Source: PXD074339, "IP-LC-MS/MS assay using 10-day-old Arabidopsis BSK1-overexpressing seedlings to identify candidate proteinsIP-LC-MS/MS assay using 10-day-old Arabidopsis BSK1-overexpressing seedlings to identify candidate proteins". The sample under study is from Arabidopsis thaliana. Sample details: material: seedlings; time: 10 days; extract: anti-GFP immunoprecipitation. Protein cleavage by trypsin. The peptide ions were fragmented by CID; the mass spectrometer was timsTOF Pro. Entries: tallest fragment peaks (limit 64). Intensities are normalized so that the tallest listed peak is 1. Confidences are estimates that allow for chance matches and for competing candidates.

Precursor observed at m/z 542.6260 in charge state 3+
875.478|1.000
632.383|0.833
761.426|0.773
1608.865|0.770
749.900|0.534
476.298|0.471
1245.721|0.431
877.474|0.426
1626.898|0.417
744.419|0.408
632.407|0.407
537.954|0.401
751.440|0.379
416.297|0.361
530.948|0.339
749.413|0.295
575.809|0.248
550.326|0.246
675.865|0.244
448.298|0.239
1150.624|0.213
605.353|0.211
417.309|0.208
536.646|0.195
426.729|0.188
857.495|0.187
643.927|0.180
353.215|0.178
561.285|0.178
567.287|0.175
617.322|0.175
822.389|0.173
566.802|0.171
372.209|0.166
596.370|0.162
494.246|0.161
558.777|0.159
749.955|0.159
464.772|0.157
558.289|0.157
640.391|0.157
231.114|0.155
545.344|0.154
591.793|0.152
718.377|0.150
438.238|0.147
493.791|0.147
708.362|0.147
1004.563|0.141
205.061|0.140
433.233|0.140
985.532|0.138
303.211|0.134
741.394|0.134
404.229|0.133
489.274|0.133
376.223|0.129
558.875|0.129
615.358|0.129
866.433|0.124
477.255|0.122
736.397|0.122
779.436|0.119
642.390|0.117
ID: KFTVFQNESELKR
Assignment confidence: firm, 99%
PTMs: none
Chemical formula: C73H116N20O22
Calculated monoisotopic mass: 1624.8573 Da
Error: -0.7 ppm
Explained intensity: 36%
Backbone bonds with an ion: 8 of 12
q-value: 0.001
Observed mass: 1624.856 Da
Annotation: {"y2+ +KR": 303.211, "y3+ +L": 416.297, "y4+ +E": 545.344, "y5+ +S": 632.383, "y6+ +E": 761.426, "y7+ +N": 875.478, "y7++": 438.238, "y9++ +FQ": 575.809, "y11++ +TV": 675.865, "b4+": 476.298, "b7++ +FQN": 433.233, "y5-NH3+": 615.358, "y6-H2O++": 372.209, "y8-H2O+": 985.532, "y9-H2O++": 566.802, "y9-NH3++": 567.287, "b5-H2O+": 605.353, "a4+": 448.298}